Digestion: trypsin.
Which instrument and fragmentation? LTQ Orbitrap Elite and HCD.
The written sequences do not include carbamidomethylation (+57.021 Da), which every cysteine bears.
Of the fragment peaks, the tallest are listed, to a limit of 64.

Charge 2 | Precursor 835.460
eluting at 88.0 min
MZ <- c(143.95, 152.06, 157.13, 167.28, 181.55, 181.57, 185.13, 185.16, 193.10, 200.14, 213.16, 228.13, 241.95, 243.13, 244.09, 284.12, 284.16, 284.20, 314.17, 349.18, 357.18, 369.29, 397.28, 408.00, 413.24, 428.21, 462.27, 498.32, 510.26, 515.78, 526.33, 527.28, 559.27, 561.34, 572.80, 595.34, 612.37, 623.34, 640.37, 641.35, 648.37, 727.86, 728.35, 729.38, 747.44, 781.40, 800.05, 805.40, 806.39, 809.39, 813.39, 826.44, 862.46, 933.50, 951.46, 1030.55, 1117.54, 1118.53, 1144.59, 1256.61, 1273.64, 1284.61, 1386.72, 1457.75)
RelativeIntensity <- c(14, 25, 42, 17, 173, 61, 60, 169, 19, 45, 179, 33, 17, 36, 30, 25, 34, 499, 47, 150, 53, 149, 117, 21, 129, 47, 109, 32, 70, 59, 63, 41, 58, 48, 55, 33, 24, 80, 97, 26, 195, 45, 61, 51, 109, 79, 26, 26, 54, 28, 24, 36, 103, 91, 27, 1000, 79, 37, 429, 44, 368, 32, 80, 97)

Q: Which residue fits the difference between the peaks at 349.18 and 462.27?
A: The match is leucine or isoleucine (L/I): gap 113.09, residue mass 113.08.

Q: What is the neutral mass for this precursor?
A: Subtract 1.00728 from the m/z and multiply the result by 2: 1668.905 Da.

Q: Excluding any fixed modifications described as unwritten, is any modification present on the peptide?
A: Nope.

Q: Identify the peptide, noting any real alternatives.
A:
- IVAIENPADVSVISSR 99%

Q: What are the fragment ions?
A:
349.18: y3 +SSR
462.27: y4 +I
561.34: y5 +V
648.37: y6 +S
747.44: y7 +V
862.46: y8 +D
933.50: y9 +A
1030.55: y10 +P
515.78: y10 2+
1144.59: y11 +N
572.80: y11 2+
1273.64: y12 +E
1386.72: y13 +I
1457.75: y14 +A
729.38: y14 2+
213.16: b2 +IV
284.20: b3 +A
397.28: b4 +I
526.33: b5 +E
640.37: b6 +N
1256.61: y12-NH3
623.34: b6-NH3
185.16: a2
369.29: a4
498.32: a5
612.37: a6
826.44: p-H2O 2+
157.13: AI-CO internal
185.13: AI internal
243.13: IE internal
244.09: EN internal
284.12: PAD internal
314.17: AIE internal
357.18: IEN internal
413.24: VAIE internal
428.21: AIEN internal